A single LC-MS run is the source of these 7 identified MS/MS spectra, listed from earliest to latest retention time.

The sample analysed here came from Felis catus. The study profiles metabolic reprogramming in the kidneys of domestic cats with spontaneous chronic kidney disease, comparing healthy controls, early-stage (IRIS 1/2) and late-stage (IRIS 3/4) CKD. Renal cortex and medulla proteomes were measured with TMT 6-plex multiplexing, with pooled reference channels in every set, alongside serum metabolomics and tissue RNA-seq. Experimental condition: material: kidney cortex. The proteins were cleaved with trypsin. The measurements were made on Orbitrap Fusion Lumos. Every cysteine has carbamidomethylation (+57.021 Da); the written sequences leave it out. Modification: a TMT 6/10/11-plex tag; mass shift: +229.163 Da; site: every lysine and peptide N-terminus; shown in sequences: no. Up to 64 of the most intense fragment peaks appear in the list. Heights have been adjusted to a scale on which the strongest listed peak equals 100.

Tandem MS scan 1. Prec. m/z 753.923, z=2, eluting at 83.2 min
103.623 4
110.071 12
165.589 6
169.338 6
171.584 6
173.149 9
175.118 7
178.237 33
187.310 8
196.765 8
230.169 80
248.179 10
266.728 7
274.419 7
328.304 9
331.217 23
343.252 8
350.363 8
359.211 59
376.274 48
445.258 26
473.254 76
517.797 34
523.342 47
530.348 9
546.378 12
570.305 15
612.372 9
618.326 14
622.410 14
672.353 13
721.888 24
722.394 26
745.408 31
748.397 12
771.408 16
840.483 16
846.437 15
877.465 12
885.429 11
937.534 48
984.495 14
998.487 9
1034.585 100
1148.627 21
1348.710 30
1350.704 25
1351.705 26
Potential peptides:
1) ENPPSMVFK (99%)
Modifications: only the fixed ones
Intensity explained: 62%
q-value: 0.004
Ions assigned:
mz,ion
230.169,intact tag
331.217,a1
359.211,b1
376.274,y1
445.258,a2
473.254,b2
517.797,y7²⁺
523.342,y2
570.305,b3
622.410,y3
745.408,p-NH3²⁺
840.483,y5
885.429,b6
937.534,y6
984.495,b7
1034.585,y7
1148.627,y8

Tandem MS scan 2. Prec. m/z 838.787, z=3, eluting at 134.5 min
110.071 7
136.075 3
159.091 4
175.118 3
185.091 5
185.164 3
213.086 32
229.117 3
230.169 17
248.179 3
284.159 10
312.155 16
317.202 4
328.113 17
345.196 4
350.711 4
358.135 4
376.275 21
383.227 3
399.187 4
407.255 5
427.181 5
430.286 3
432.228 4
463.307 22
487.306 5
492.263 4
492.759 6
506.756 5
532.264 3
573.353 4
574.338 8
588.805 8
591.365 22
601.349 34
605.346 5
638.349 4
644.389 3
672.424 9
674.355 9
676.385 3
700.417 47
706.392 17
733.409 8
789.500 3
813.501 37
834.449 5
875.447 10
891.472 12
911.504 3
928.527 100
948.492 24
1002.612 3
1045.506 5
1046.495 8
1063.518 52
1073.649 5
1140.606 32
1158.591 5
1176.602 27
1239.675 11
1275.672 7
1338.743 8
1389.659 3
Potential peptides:
1) SLGNVIDPDVVIN[Deamidated]GGQDQSK (90%)
Modifications: deamidation on N13
Intensity explained: 84%
Ions assigned:
mz,ion
185.091,int DP-CO
213.086,int DP
229.117,int ID
230.169,intact tag
312.155,int PDV
317.202,b1
328.113,int DPD
358.135,int N[Deamidated]GGQ
376.275,y1
427.181,int DPDV
430.286,b2
463.307,y2
487.306,b3
532.264,y8²⁺
573.353,y3-H2O
574.338,y3-NH3
588.805,y9²⁺
591.365,y3
601.349,b4
672.424,a5
700.417,b5
706.392,y4
813.501,b6
834.449,y5
891.472,y6
911.504,b7-NH3
928.527,b7
948.492,y7
1045.506,y8-H2O
1046.495,y8-NH3
1063.518,y8
1140.606,b9
1158.591,y9-H2O
1176.602,y9
1239.675,b10
1275.672,y10
1338.743,b11

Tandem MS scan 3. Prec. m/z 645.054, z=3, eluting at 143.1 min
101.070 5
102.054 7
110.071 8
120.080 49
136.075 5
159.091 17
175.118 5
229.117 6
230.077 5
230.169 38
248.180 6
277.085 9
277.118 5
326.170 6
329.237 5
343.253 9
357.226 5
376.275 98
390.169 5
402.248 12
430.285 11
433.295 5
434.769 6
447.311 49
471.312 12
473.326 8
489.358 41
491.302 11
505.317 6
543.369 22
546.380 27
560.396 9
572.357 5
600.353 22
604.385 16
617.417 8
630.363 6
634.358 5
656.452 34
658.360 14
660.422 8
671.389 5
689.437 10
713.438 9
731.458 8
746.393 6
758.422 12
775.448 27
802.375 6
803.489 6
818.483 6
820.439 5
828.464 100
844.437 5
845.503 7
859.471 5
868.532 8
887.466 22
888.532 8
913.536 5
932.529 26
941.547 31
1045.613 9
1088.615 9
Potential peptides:
1) TVLIM[Oxidation]ELIN[Deamidated]NVAK (90%)
2) TVLIM[Oxidation]ELINN[Deamidated]VAK (5%)
The site of the modification is ambiguous.
Modifications: oxidation on M5 and deamidation on N9
Intensity explained: 41%
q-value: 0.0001
Ions assigned (first sequence):
mz,ion
102.054,imm(E)
230.169,intact tag
376.275,y1
390.169,int IM[Oxidation]E
430.285,b2
447.311,y2
543.369,b3
546.380,y3
656.452,b4
660.422,y4
758.422,y5-NH3
775.448,y5
803.489,b5
868.532,b6-CH4SO
888.532,y6
932.529,b6
1045.613,b7

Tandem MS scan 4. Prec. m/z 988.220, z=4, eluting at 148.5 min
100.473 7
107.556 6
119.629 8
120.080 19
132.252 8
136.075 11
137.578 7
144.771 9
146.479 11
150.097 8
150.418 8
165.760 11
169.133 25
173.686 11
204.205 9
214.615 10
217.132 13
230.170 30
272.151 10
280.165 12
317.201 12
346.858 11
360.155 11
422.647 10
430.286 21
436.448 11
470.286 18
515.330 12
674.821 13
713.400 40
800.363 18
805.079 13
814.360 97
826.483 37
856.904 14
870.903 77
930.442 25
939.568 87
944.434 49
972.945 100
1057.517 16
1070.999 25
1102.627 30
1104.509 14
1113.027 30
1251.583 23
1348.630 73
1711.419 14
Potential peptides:
1) DESCCMKEEIFGPVTCVVPFDSEEEVIQR at M+2 (90%)
Modifications: only the fixed ones
Intensity explained: 52%
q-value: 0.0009
Ions assigned:
mz,ion
120.080,imm(F)
230.170,intact tag
317.201,a1
360.155,int PFD
515.330,y4
674.821,y11²⁺
814.360,b9²⁺
870.903,b10²⁺
944.434,b11²⁺
972.945,b12²⁺
1070.999,b14²⁺
1104.509,y9
1113.027,b15-NH3²⁺
1251.583,y10
1348.630,y11

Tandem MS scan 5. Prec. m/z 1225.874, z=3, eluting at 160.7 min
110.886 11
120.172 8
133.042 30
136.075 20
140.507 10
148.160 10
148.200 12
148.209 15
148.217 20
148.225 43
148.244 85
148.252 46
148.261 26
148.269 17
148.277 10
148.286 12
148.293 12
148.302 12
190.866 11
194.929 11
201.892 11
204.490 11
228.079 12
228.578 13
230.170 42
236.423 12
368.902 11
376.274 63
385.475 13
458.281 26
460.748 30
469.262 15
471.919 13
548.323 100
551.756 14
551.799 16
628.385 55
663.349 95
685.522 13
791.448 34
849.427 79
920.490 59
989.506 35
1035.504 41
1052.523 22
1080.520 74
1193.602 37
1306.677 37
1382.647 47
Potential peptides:
1) LDGLYECILCACCSTSCPSYWWN[Deamidated]GDK at M+1 (90%)
Modifications: deamidation on N23
Intensity explained: 59%
Ions assigned:
mz,ion
133.042,imm(C(cam))
136.075,imm(Y)
230.170,intact tag
376.274,y1
458.281,b2
548.323,y3
628.385,b4
663.349,y4
791.448,b5
849.427,y5
920.490,b6
1035.504,y6
1052.523,a7
1080.520,b7
1193.602,b8
1306.677,b9
1382.647,y9

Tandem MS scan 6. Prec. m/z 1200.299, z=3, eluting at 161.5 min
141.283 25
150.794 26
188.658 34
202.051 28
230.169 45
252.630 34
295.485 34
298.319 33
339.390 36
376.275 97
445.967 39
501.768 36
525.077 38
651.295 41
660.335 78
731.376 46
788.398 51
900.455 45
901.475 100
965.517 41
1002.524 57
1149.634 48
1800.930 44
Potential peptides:
1) SVEDAGITVIGELGLDPGLDHMLAMETIDK at M+1 (90%)
Modifications: only the fixed ones
Intensity explained: 58%
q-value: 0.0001
Ions assigned:
mz,ion
230.169,intact tag
376.275,y1
660.335,b4
731.376,b5
788.398,b6
900.455,y14²⁺
901.475,b7
965.517,y6
1002.524,b8
1149.634,y8

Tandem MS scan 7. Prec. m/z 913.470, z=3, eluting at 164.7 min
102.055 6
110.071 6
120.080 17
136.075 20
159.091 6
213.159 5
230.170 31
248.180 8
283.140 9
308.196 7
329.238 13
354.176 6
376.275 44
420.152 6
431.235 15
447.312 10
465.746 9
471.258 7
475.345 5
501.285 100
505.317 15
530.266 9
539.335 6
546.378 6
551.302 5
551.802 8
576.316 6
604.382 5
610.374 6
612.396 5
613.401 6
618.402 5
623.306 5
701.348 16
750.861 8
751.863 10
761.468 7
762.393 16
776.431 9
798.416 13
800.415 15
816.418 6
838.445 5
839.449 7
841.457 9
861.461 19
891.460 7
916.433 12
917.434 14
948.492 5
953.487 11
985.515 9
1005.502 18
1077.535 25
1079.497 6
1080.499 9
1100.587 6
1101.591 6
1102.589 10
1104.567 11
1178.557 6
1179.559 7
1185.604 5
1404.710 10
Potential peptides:
1) SGTTWVSEIVDMVVNN[Deamidated]GDVEK (98%)
Modifications: deamidation on N16
Intensity explained: 32%
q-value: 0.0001
Ions assigned:
mz,ion
102.055,imm(E)
159.091,imm(W)
230.170,intact tag
376.275,y1
505.317,y2
576.316,b4
604.382,y3
762.393,b5
776.431,y5
861.461,b6
891.460,y6
948.492,b7
1005.502,y7
1077.535,b8
1104.567,y8
1404.710,b11